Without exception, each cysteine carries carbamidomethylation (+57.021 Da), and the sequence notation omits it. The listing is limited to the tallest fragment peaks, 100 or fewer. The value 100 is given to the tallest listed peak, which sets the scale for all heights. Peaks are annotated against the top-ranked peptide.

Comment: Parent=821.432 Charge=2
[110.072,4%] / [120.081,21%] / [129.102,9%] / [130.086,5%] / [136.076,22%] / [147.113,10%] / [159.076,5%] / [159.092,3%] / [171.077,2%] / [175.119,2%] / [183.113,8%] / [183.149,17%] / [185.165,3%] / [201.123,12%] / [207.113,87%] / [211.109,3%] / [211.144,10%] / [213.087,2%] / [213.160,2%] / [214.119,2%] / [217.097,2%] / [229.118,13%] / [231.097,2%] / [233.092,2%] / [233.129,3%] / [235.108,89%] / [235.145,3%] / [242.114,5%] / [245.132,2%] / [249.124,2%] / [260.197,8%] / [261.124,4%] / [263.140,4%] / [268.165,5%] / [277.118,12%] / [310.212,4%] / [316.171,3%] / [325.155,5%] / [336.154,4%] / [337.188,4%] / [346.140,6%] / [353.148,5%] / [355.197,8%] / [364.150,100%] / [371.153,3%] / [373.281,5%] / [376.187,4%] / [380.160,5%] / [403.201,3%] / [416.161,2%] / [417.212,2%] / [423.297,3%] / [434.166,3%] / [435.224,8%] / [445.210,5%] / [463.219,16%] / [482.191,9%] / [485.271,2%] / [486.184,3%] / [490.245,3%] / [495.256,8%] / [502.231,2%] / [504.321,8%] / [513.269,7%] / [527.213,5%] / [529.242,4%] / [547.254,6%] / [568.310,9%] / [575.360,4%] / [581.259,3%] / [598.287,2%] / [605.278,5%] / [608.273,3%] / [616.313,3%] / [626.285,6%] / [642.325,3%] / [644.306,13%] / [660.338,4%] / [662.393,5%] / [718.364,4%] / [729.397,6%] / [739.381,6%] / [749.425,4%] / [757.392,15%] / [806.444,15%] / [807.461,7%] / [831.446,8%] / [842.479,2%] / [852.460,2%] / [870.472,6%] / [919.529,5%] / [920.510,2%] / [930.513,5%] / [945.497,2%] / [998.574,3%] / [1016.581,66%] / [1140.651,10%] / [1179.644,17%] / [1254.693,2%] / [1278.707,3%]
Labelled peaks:
147.11  y1 +K
260.20  y2 +L
373.28  y3 +L
504.32  y4 +M
575.36  y5 +A
662.39  y6 +S
749.43  y7 +S
806.44  y8 +G
919.53  y9 +I
1016.58  y10 +P
1179.64  y11 +Y
1278.71  y12 +V
235.11  b2 +SF
364.15  b3 +E
463.22  b4 +V
626.29  b5 +Y
129.10  y1-H2O
130.09  y1-NH3
998.57  y10-H2O
217.10  b2-H2O
346.14  b3-H2O
445.21  b4-H2O
608.27  b5-H2O
207.11  a2
336.15  a3
435.22  a4
598.29  a5
159.08  int SA
183.15  int PI-CO
201.12  int EV-CO
211.11  int EV-H2O
211.14  int PI
229.12  int EV
233.13  int YP-CO
235.15  int VY-CO
245.13  int ML
249.12  int FE-CO
261.12  int YP
263.14  int VY
268.17  int PIG
277.12  int FE
316.17  int AML
355.20  int PIGS
376.19  int FEV
403.20  int SAML
513.27  int PIGSSA
120.08  imm(F)
136.08  imm(Y)
ID: SFEVYPIGSSAMLLK, confident
PTMs: none
Theoretical neutral mass: 1640.8484 Da
Explained intensity: 74%
Bonds covered: 13 of 14
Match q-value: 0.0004
Neutral mass: 1640.849 Da
Order not shown by the fragments: S1-F2

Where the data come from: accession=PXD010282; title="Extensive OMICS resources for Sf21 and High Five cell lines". Species in the dataset: Spodoptera frugiperda and Trichoplusia ni. Conditions of this sample: strain: Sf21; material: cells; extract: tryptic peptides, high pH reversed-phase prefractionated; method: MaxQuant Andromeda peak list, HCD FTMS. Cleaved with trypsin. Charge deconvolution was applied to those fragments whose charge was readable.